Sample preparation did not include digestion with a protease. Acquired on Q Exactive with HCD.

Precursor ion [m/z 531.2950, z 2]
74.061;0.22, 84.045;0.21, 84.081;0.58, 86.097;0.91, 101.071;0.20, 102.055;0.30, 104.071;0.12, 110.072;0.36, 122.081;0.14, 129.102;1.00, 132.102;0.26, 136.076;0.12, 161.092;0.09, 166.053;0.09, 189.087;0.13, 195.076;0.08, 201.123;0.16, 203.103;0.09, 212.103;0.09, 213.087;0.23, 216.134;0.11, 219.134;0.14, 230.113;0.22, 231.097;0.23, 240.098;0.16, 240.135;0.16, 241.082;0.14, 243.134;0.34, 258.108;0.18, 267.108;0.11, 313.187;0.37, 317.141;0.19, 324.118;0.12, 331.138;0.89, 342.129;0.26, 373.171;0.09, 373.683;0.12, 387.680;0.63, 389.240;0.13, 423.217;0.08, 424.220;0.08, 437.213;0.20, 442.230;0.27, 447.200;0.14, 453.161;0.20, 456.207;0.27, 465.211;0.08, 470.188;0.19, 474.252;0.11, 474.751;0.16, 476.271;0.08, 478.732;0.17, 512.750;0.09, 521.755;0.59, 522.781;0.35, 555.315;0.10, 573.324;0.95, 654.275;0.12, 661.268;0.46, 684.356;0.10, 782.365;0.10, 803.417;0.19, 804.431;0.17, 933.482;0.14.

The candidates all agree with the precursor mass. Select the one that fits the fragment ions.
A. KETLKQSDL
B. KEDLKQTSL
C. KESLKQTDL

Best fit: B
Ion types: b and y; matched: 3 for A, 5 for B and 3 for C.

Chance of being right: 0.99
Annotation:
| m/z | ion |
|---|---|
| 132.102 | y1 |
| 219.134 | y2 |
| 804.431 | y7 |
| 933.482 | y8 |
| 373.171 | b3 |
| 201.123 | y2-18 |
| 240.135 | b2-18 |
| 522.781 | precursor-17(2+) |
| 74.061 | imm. T |
| 84.045 | imm. E-18 |
| 84.081 | imm. K-17 |
| 86.097 | imm. L/I |
| 101.071 | imm. Q |
| 102.055 | imm. E |
Likely also present: QETEPSKEL/2 at m/z 530.76, with b2 258.108, y3 389.240, y4 476.271, y5 573.324, y7 803.417